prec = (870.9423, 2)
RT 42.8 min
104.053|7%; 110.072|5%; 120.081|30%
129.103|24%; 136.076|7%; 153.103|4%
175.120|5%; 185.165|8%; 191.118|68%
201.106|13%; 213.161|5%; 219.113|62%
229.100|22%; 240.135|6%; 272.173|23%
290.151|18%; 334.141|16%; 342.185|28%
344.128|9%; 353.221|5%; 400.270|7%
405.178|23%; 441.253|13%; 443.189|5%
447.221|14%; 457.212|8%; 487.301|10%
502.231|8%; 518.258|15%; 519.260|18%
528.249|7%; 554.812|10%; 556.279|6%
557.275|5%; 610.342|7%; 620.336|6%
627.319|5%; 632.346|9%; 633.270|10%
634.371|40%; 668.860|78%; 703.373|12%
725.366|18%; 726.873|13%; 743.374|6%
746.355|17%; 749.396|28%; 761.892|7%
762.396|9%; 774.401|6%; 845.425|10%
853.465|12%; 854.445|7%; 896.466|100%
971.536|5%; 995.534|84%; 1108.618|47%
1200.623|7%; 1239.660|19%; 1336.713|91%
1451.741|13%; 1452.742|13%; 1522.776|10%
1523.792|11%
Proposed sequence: AFADPMLVFDFSKPR (99%)
Molecular formula: C82H121N19O21S
Error: -0.3 ppm
Neutral mass: 1739.870 Da
Cleavage: one end was not made by the enzyme
Residues the ladder does not order: A1-F2
Peak annotations:
104.053|7% = immonium M; 110.072|5% = none; 120.081|30% = immonium F
129.103|24% = none; 136.076|7% = none; 153.103|4% = none
175.120|5% = y1; 185.165|8% = internal LV-28; 191.118|68% = a2
201.106|13% = internal PM-28; 213.161|5% = internal LV; 219.113|62% = b2
229.100|22% = internal PM; 240.135|6% = none; 272.173|23% = y2
290.151|18% = b3; 334.141|16% = internal FAD; 342.185|28% = internal PML
344.128|9% = internal DPM; 353.221|5% = none; 400.270|7% = y3
405.178|23% = b4; 441.253|13% = internal PMLV; 443.189|5% = none
447.221|14% = none; 457.212|8% = internal DPML; 487.301|10% = y4
502.231|8% = b5; 518.258|15% = none; 519.260|18% = none
528.249|7% = none; 554.812|10% = y9^2; 556.279|6% = none
557.275|5% = none; 610.342|7% = none; 620.336|6% = y10^2
627.319|5% = none; 632.346|9% = none; 633.270|10% = b6
634.371|40% = y5; 668.860|78% = y11^2; 703.373|12% = none
725.366|18% = none; 726.873|13% = none; 743.374|6% = none
746.355|17% = b7; 749.396|28% = y6; 761.892|7% = y13^2
762.396|9% = y13^2 isotope; 774.401|6% = none; 845.425|10% = b8
853.465|12% = none; 854.445|7% = none; 896.466|100% = y7
971.536|5% = none; 995.534|84% = y8; 1108.618|47% = y9
1200.623|7% = none; 1239.660|19% = y10; 1336.713|91% = y11
1451.741|13% = y12; 1452.742|13% = y12 isotope; 1522.776|10% = y13
1523.792|11% = y13 isotope

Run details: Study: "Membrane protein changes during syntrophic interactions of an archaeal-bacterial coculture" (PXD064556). Species listed for the study: Nitratidesulfovibrio vulgaris str. Hildenborough and Methanococcus maripaludis S2. Sample details: treatment: monoculture; material: whole cells; medium: CCMA medium, anaerobic, 37 °C; time: stationary phase. Proteolysis: trypsin. Data were collected with HCD fragmentation on Orbitrap Exploris 480.